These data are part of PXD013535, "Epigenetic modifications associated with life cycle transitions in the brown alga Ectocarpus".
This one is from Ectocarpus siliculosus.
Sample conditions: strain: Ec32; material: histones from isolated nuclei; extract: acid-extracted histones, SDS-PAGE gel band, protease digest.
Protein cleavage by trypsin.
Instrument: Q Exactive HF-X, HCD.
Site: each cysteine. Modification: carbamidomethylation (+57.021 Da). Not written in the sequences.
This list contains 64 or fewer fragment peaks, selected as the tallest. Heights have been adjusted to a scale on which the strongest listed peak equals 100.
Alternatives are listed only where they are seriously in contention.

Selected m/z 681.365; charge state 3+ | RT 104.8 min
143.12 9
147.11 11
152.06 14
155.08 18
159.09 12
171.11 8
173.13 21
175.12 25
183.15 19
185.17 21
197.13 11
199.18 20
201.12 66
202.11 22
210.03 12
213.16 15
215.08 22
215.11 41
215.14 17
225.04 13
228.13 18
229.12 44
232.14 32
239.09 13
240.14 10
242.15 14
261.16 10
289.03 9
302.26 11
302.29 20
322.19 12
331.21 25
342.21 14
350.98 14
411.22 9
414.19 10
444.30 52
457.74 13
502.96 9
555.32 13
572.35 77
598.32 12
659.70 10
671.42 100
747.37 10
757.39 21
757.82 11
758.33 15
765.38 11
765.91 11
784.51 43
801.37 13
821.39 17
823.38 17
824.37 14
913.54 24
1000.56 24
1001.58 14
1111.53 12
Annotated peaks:
175.12 y1 +R
232.14 y2 +G
331.21 y3 +V
444.30 y4 +L
572.35 y5 +Q
671.42 y6 +V
784.51 y7 +I
913.54 y8 +E
1000.56 y9 +S
229.12 b2 +DI
342.21 b3 +L
598.32 b5 +QQ
555.32 y5-NH3
824.37 b7-H2O
1111.53 b10-H2O
201.12 a2
185.17 IV-CO internal
213.16 IV internal
228.13 VQ internal
242.15 LQ internal
Top hit: DILQQEDSLSEIVQLVGR
ID confidence: 99%
Alternative assignments: none close
PTMs: none
Formula: C87H148N24O32
Theoretical neutral mass: 2041.0691 Da
Share of listed intensity explained: 54%
Neutral mass: 2041.073 Da
Order not shown by the fragments: D1-I2, E6-L9